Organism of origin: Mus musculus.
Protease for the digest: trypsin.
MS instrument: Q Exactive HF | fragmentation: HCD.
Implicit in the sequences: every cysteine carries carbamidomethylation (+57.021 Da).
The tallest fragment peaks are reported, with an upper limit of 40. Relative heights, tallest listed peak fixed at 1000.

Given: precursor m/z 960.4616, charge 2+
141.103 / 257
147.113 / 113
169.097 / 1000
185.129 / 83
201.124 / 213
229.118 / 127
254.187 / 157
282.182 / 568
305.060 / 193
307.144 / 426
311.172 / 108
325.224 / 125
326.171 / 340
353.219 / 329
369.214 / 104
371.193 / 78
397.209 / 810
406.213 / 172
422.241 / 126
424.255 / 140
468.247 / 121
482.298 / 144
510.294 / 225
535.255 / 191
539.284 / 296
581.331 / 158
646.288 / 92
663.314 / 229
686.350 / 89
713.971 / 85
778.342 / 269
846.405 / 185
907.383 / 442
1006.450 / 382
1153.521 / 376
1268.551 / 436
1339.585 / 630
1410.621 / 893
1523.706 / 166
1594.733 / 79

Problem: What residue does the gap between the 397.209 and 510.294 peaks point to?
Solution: Observed difference: 113.085. Matching residue: leucine or isoleucine (L/I). Residue mass: 113.084.

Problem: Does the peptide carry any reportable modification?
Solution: No, none.

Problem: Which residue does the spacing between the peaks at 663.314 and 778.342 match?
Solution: They sit 115.028 apart, and that matches aspartate (D) (residue mass 115.027).

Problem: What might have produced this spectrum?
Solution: DLPAIAADFVEDQEVCK - 99%

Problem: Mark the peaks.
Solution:
  147.113 y1
  307.144 y2
  406.213 y3
  535.255 y4
  663.314 y5
  778.342 y6
  907.383 y7
  1006.450 y8
  1153.521 y9
  1268.551 y10
  1339.585 y11
  1410.621 y12
  1523.706 y13
  1594.733 y14
  846.405 y15^2
  229.118 b2
  326.171 b3
  397.209 b4
  510.294 b5
  581.331 b6
  646.288 y5-NH3
  201.124 a2
  369.214 a4
  482.298 a5
  141.103 internal PA-CO
  169.097 internal PA
  185.129 internal AI
  282.182 internal LPA
  353.219 internal PAIA
  371.193 internal IAAD
  424.255 internal PAIAA
  539.284 internal PAIAAD

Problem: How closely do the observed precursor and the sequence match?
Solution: Compared with the calculated m/z (960.4564), the error amounts to +5.4 ppm.

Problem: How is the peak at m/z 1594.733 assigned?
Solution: m/z 1594.733 is due to y14, that is, the last 14 residues (AIAADFVEDQEVCK), charge 1+.